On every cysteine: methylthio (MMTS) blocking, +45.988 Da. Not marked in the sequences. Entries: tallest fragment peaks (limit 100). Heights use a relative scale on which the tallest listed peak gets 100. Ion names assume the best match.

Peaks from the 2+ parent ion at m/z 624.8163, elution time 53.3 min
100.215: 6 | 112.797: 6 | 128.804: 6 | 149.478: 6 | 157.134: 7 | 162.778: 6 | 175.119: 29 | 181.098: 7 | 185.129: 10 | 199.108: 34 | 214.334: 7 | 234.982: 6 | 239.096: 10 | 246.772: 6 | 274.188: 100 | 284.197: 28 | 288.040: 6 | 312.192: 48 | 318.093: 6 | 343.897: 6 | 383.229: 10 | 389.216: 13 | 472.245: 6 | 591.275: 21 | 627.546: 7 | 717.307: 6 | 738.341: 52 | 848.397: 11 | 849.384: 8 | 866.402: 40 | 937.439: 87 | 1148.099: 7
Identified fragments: {"175.12": "y1", "274.19": "y2", "389.22": "y3", "591.28": "y5", "738.34": "y6", "866.40": "y7", "937.44": "y8", "199.11": "b2", "312.19": "b3", "383.23": "b4", "848.40": "y7-18", "181.10": "b2-18", "284.20": "a3", "157.13": "internal AI-28", "185.13": "internal AI", "318.09": "internal SDD"}
Peptide candidates:
1) (fo)-VAIAQFSDDVR (90%)
Precursor error: +2.7 ppm
Matched intensity: 83%
Backbone bonds with an ion: 8 of 10
From protein: Collagen alpha-3(VI) chain (Col6a3, E9PWQ3)
Location: 874-884
Residues the ladder does not order: V1-A2, S7-D8

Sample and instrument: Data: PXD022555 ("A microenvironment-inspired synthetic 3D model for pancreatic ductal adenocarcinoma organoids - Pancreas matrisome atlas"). Sample species: Mus musculus. Sample details: strain: C57BL/6; material: pancreas; health: normal; extract: extracellular matrix proteins. Protease for the digest: trypsin. Spectra were acquired on Q Exactive HF-X.